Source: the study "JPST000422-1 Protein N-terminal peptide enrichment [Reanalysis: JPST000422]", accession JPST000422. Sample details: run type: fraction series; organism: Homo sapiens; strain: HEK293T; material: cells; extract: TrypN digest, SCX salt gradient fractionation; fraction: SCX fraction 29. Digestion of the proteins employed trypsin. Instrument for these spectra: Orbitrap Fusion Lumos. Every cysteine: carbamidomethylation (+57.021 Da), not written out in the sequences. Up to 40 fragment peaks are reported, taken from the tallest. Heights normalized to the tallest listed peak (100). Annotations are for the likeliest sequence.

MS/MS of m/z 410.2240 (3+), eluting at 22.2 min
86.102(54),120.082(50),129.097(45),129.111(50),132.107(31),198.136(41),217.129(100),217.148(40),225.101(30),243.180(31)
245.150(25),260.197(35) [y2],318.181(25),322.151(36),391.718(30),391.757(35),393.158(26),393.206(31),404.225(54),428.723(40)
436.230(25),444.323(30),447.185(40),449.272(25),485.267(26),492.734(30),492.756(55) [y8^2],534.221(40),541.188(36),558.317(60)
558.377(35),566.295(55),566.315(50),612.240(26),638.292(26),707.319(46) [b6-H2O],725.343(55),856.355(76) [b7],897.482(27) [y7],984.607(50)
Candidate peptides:
* IMSETYMLIK (99%)
Modifications: none | Calculated mass: 1227.6243 Da | Error: +21.0 ppm | Matched intensity: 15% | Bonds covered: 4 of 9 | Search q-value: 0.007 | Precursor neutral mass: 1227.650 Da